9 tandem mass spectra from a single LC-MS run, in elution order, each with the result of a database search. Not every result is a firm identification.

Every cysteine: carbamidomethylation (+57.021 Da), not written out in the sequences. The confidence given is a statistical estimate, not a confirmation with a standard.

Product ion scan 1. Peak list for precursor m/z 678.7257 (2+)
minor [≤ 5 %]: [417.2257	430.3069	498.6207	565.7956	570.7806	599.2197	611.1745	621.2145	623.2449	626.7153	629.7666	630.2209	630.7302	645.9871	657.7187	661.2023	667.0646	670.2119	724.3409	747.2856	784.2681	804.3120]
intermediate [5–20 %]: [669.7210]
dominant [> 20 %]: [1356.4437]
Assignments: 417.2257: y4, 747.2856: y6 +SY[+79.9663], 804.3120: y7 +G, 621.2145: y10^2 +Y[+79.9663]GH, 669.7210: precursor-18^2, 670.2119: precursor-17^2, 1356.4437: precursor
Rank 1: DY[+79.9663]GHGSY[+79.9663]GGQR - 75%; alternatively DY[+79.9663]GHGS[+79.9663]YGGQR - 10%
The fragments leave the site open.

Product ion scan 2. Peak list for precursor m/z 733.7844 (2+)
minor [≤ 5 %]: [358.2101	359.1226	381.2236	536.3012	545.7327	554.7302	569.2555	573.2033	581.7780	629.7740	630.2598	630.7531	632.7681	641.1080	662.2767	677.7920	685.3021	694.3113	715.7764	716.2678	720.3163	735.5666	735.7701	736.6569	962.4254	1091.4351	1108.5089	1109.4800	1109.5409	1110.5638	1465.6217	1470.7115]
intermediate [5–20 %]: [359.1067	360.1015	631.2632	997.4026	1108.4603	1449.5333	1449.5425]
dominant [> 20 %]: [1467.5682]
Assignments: 359.1067: y2 +PY[+79.9663], 1108.4603: b9, 554.7302: b9^2, 720.3163: b7-17, 1091.4351: b9-17, 545.7327: b9-18^2
Rank 1: RGGHQNSY[+79.9663]KPY[+79.9663] - 55%

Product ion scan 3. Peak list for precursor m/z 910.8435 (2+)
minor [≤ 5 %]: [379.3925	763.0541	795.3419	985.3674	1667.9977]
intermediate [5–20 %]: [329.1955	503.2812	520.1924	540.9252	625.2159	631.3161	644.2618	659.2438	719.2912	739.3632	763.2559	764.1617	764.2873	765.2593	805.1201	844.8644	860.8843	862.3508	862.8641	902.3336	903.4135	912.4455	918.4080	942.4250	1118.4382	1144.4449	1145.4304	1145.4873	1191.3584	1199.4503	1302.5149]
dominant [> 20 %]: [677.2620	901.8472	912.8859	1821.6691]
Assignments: 631.3161: y6, 1144.4449: y11, 1302.5149: y13 +SA, 677.2620: b7, 764.2873: b8 +S, 520.1924: y10-18^2, 659.2438: b7-18, 901.8472: precursor-18^2, 902.3336: precursor-17^2
Rank 1: MSDNASASS[+79.9663]GSDQGPSSR - 25%; alternatively MSDNASASSGS[+79.9663]DQGPSSR - 25%
The fragments leave the site open.

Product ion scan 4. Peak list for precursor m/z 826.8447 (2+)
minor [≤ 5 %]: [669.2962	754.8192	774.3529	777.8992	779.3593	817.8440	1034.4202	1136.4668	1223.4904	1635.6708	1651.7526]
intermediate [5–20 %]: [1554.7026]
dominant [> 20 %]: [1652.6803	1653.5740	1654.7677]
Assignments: 1136.4668: y10, 1223.4904: y11 +S, 754.8192: y14^2 +GDI, 1034.4202: b11, 669.2962: b14-98^2, 817.8440: precursor-18^2, 1652.6803: precursor
Rank 1: GSGDISSDSIDHS[+79.9663]PAK - 85%

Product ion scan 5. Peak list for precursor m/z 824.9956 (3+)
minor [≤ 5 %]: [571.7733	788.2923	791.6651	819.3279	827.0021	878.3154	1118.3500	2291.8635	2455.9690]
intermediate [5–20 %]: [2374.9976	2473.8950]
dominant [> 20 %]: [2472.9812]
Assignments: 819.3279: precursor-17^3, 2472.9812: precursor
Rank 1: NSQEAEVSCPFIDNTY[+79.9663]SCSGK - 20%; alternatively NSQEAEVSCPFIDNTYS[+79.9663]CSGK - 15%; alternatively NSQEAEVSCPFIDNTYSCS[+79.9663]GK - 15%; alternatively NSQEAEVSCPFIDNT[+79.9663]YSCSGK - 5%
The fragments leave the site open.

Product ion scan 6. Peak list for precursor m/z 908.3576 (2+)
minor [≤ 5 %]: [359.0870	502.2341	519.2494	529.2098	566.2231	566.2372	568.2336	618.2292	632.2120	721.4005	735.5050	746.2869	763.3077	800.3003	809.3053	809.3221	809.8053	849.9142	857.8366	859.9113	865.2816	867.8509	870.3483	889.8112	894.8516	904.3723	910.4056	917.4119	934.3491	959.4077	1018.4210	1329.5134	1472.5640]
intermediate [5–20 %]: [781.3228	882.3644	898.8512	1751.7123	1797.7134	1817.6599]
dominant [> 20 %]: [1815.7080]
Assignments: 934.3491: y8, 809.3053: y14^2, 857.8366: y15^2 +P, 566.2231: b5, 781.3228: b7 +SQ, 882.3644: b8 +T, 800.3003: y14-18^2, 763.3077: b7-18, 1815.7080: precursor, 809.8053: y14^2 13C
Rank 1: TPM[+15.9949]YGSQTPMY[+79.9663]GSGSR - 40%; alternatively TPM[+15.9949]YGSQTPMYGS[+79.9663]GSR - 25%; alternatively TPM[+15.9949]YGSQTPMYGSGS[+79.9663]R - 25%
The fragments leave the site open.

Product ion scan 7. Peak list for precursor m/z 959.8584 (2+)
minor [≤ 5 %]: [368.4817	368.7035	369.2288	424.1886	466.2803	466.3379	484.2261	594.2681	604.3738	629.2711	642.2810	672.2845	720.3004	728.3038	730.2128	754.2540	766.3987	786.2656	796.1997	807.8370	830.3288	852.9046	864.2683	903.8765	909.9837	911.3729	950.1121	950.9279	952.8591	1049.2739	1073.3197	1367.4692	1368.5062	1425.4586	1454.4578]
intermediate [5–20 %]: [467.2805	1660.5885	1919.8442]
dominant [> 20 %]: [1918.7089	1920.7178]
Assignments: 369.2288: y3 +PPR, 466.2803: y4 +P, 766.3987: y6 +YH, 1918.7089: precursor
Rank 1: S[+79.9663]TAY[+79.9663]EDYYYHPPPR - 15%; alternatively S[+79.9663]TAYEDY[+79.9663]YYHPPPR - 10%; alternatively STAYEDY[+79.9663]Y[+79.9663]YHPPPR - 10%; alternatively S[+79.9663]TAYEDYY[+79.9663]YHPPPR - 5%
The fragments leave the site open.

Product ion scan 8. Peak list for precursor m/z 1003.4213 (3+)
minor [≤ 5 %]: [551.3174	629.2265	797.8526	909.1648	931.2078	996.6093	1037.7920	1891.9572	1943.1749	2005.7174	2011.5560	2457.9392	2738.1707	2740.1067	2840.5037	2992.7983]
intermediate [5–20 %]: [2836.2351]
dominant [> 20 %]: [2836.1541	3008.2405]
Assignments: 2457.9392: y20, 2836.1541: y24, 551.3174: b6, 3008.2405: precursor
Rank 1: TAPPALPTGYDSEEEEESRPMSY[+79.9663]DEK - 15%; alternatively TAPPALPTGY[+79.9663]DSEEEEESRPMSYDEK - 15%; alternatively TAPPALPTGYDSEEEEESRPMS[+79.9663]YDEK - 10%; alternatively TAPPALPTGYDSEEEEES[+79.9663]RPMSYDEK - 10%
The fragments leave the site open.

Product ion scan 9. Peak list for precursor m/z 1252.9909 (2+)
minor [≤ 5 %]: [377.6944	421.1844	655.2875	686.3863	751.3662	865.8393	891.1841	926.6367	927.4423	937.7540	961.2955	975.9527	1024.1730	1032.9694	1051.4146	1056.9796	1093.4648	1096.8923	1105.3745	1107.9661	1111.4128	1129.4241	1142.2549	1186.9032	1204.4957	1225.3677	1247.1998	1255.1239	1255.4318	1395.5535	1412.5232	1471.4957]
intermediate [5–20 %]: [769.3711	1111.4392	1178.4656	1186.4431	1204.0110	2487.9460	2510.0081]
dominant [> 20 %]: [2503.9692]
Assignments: 421.1844: y3 +DMR, 655.2875: y5 +AY, 1111.4392: y9, 769.3711: b6, 927.4423: b8 +SA, 751.3662: b6-18, 1204.0110: precursor-98^2
Rank 1: TVIEYYSAS[+79.9663]NGEPDEDAYDMR - 85%

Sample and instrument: Origin (species): Homo sapiens. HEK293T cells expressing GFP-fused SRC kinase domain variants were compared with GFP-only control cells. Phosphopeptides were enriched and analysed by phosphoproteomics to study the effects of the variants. Conditions of this sample: strain: HEK293T; material: cell lysate; extract: TiO2 phosphopeptide enrichment. The protein sample was treated with trypsin for digestion.